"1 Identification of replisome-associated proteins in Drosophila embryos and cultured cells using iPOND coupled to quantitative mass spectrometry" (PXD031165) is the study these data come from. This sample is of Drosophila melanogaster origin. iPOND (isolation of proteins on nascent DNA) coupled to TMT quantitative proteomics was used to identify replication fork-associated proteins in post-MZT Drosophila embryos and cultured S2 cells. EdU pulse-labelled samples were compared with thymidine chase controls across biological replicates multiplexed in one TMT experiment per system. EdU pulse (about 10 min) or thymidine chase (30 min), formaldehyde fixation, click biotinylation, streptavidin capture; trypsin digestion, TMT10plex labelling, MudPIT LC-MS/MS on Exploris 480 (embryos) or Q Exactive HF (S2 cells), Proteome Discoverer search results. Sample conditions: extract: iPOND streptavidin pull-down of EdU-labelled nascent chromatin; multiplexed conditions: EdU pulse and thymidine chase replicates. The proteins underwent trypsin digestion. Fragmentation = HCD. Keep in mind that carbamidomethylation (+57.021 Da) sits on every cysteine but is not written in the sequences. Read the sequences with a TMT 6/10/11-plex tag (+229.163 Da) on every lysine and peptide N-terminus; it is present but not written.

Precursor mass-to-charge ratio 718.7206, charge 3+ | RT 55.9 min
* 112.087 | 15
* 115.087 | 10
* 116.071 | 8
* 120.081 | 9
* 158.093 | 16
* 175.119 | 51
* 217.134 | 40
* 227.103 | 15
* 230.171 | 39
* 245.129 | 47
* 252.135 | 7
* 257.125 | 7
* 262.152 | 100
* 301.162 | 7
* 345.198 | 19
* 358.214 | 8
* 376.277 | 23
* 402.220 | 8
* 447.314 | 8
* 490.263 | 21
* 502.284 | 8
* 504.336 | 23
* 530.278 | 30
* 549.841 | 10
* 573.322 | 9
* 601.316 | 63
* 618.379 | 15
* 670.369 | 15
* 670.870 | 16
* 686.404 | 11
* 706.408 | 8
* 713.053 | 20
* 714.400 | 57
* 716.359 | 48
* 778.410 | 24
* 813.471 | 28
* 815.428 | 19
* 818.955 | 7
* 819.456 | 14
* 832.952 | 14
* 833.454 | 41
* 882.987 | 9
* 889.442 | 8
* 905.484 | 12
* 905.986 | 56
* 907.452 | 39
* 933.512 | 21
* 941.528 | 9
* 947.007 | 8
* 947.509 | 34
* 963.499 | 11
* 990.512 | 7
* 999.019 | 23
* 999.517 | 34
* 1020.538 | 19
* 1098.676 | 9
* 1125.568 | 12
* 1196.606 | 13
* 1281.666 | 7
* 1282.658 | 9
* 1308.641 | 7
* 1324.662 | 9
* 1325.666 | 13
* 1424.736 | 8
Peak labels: y1 at 175.12 | y2 at 262.15 | y4 at 490.26 | y6 at 716.36 | y7 at 815.43 | y17^2 at 905.48 | b1 at 345.20 | b2 at 402.22 | b3 at 530.28 | b4 at 601.32 | b5 at 714.40 | b6 at 813.47 | b7 at 941.53 | b11^2 at 670.37 | b14^2 at 832.95 | b16^2 at 947.01 | y1-NH3 at 158.09 | y10-NH3 at 1125.57 | y11-NH3 at 1196.61 | y12-NH3 at 1324.66 | a3 at 502.28 | a4 at 573.32 | a5 at 686.40 | p-NH3^3 at 713.05 | PE internal at 227.10 | GQA internal at 257.13 | R-NH3 immonium at 112.09 | cleaved tag at 230.17 | b11^2 isotope at 670.87 | y12-NH3 isotope at 1325.67
Suggested sequence: DGQALVQAGNRVPEVESR, 0.99
PTMs: only the fixed ones
Formula: C87[13C]4H153N28[15N]O31
Explained intensity: 54%
Source protein: Karst, isoform E (kst, A8JNJ6)
Position in protein: 1509-1526
Protein's organism: Drosophila melanogaster
Neutral mass: 2153.140 Da
Order taken from the database: A8-R11, P13-E14, V15-E16